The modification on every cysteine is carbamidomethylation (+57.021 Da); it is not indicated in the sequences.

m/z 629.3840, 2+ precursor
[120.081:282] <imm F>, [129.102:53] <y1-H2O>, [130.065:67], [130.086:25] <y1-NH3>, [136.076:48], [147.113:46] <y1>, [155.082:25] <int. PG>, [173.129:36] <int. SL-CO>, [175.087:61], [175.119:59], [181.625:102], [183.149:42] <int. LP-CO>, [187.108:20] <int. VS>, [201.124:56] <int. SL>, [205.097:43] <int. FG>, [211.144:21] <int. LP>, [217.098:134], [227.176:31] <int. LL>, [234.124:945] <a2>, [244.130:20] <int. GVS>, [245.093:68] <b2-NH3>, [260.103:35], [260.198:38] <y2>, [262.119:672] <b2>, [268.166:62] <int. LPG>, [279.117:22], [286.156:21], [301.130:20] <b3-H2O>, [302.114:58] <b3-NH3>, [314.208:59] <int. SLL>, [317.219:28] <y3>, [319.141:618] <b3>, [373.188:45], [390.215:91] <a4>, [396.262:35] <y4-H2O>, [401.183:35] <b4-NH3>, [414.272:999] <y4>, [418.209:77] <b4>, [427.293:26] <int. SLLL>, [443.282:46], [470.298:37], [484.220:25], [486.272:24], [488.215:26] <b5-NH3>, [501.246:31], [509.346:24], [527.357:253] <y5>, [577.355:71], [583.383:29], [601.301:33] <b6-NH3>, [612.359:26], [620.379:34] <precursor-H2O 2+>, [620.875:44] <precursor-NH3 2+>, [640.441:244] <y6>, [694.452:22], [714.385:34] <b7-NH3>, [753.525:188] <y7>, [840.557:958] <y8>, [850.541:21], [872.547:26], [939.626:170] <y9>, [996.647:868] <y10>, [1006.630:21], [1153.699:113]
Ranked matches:
- NFGVSLLLPGLK, probability 0.99
Formula: C60H100N14O15; Matched intensity: 87%; Bond coverage: 10 of 11; Source protein: Small ribosomal subunit protein mS27 (Mrps27, G3HIT8); Observed mass: 1256.753 Da

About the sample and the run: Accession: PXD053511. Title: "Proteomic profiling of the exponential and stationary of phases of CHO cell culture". Species of origin: Cricetulus griseus. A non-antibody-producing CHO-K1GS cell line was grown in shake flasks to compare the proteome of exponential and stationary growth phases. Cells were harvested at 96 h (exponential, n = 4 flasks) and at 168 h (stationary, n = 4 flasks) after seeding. Sample details: strain: CHO-K1GS (non-antibody producing); material: cell pellet; medium: CD FortiCHO with 4 mM L-glutamine; treatment: cycloheximide before harvest; dose: 100 µg/ml for 5 min; time: 96 h (exponential phase). Digestion: trypsin. The peptide ions were fragmented by HCD; the mass spectrometer was Orbitrap Eclipse.